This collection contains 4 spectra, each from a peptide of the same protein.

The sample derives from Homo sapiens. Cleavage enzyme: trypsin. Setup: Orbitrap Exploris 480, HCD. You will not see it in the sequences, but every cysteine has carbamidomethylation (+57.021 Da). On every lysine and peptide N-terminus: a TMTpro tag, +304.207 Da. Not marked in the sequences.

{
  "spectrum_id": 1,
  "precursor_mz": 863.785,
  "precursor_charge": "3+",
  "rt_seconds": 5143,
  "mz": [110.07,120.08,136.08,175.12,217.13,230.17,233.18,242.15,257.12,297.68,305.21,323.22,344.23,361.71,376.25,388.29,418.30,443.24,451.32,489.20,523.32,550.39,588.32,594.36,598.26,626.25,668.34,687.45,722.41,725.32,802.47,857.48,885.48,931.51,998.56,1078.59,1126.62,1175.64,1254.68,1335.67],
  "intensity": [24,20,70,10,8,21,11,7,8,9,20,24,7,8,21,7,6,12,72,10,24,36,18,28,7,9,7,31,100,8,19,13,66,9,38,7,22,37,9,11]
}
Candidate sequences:
- AFAQYLQQCPFEDHVK | very strong, 99%
Marked peaks:
722.41,b4
451.32,y1
136.08,immonium Y
885.48,b5
998.56,b6
1175.64,y7
550.39,y2
687.45,y3
594.36,b3
523.32,b2
110.07,immonium H
1126.62,b7
376.25,b1
305.21,cleaved tag
120.08,immonium F
802.47,y4
588.32,y7++
857.48,a5
1335.67,y8
489.20,PFED internal
931.51,y5
626.25,PFEDH internal
1254.68,b8
257.12,QQ internal
725.32,PFEDHV internal
242.15,LQ internal
1078.59,y6
668.34,y8++
344.23,y3++

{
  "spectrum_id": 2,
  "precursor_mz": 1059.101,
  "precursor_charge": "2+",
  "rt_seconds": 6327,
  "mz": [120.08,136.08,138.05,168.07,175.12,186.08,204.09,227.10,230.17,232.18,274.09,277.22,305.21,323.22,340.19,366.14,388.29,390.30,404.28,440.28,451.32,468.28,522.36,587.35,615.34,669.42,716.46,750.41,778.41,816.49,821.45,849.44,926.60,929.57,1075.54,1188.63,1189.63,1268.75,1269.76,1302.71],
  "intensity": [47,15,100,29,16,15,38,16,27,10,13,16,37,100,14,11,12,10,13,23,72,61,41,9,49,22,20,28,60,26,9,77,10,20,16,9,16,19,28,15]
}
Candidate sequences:
- YFYAPELLFFAK | very strong, 99%
Marked peaks:
849.44,b4
451.32,y1
468.28,b1
778.41,b3
615.34,b2
120.08,immonium F
522.36,y2
305.21,cleaved tag
750.41,a3
1269.76,y8 13C
816.49,y4
440.28,a1
669.42,y3
929.57,y5
1268.75,y8
227.10,PE internal
1075.54,b6
136.08,immonium Y
340.19,PEL internal
1188.63,b7
821.45,a4
587.35,a2

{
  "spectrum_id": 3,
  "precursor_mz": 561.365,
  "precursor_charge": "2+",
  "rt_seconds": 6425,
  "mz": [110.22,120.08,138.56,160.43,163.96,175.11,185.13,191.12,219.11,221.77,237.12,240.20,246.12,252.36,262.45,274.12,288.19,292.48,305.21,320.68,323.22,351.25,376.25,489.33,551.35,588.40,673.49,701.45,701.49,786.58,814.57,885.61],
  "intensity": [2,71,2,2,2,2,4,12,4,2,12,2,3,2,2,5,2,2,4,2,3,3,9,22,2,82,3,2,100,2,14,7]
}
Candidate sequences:
- ALVLIAFA | very strong, 99%
Marked peaks:
701.49,b4
588.40,b3
120.08,immonium F
489.33,b2
814.57,b5
237.12,y2
376.25,b1
885.61,b6
219.11,y2-H2O
185.13,IA internal
305.21,cleaved tag
673.49,a4

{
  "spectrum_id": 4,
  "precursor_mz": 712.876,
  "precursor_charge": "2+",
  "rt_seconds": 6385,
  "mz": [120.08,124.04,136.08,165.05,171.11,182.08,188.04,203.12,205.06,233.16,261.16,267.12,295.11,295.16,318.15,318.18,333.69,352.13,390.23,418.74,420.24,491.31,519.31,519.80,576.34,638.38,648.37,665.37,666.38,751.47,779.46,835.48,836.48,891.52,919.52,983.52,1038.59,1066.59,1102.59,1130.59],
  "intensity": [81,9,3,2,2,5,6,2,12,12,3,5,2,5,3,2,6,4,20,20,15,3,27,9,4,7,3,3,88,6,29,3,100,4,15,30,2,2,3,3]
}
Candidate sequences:
- DVFLGM(+15.99)FLY | very strong, 99%
Marked peaks:
836.48,b5
666.38,b3
120.08,immonium F
983.52,b6
779.46,b4
519.31,b2
919.52,b6-CH4SO
420.24,b1
205.06,GM(+15.99) internal
233.16,FL-CO internal
638.38,a3
751.47,a4
295.16,y2
182.08,y1
267.12,M(+15.99)F-CO internal
352.13,GM(+15.99)F internal
491.31,a2
261.16,FL internal
318.15,LGM(+15.99) internal
1130.59,b7
648.37,b3-H2O
1102.59,a7
136.08,immonium Y
171.11,LG internal
1066.59,b7-CH4SO
318.18,FLG internal
295.11,M(+15.99)F internal

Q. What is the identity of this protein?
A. Albumin (ALB, P02768).

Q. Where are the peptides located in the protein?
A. ALVLIAFA (45-52), AFAQYLQQCPFEDHVK (50-65), YFYAPELLFFAK (172-183), DVFLGMFLY (348-356).

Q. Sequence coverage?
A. 42 of 609 residues, which is 7%.